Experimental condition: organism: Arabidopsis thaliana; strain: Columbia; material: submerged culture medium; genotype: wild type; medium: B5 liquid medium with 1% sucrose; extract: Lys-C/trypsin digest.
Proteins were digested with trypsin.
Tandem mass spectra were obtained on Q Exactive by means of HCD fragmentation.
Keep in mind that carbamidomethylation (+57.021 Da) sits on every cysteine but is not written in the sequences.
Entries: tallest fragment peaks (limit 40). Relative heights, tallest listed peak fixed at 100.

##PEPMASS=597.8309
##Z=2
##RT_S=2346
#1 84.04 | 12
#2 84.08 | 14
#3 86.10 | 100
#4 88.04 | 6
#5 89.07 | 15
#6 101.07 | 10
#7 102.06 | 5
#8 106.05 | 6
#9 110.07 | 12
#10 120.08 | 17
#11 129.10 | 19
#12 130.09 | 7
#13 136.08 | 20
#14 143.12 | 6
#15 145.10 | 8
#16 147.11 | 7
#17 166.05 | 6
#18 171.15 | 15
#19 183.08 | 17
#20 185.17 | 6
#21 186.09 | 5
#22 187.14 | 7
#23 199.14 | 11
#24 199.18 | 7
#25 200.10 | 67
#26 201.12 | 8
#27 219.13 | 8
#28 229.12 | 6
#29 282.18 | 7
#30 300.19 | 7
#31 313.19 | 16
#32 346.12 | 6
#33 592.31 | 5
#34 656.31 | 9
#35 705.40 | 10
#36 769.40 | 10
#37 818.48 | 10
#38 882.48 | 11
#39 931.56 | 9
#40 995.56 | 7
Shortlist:
#1 AQILINTM[Oxidation]FK (very high)
PTMs: oxidation on M8
Calculated mass: 1193.6478 Da
Error: -0.5 ppm
Intensity explained: 67%
Cleavages seen: 5 of 9
Order not shown by the fragments: A1-Q2, N6-F9
Explained peaks:
147.11 → y1 +K
656.31 → y5
769.40 → y6 +I
882.48 → y7 +L
995.56 → y8 +I
200.10 → b2 +AQ
313.19 → b3 +I
129.10 → y1-18
130.09 → y1-17
592.31 → y5-64
705.40 → y6-64
818.48 → y7-64
931.56 → y8-64
183.08 → b2-17
84.04 → Q-17 immonium
84.08 → K-17 immonium
86.10 → L/I immonium
101.07 → Q immonium
120.08 → F immonium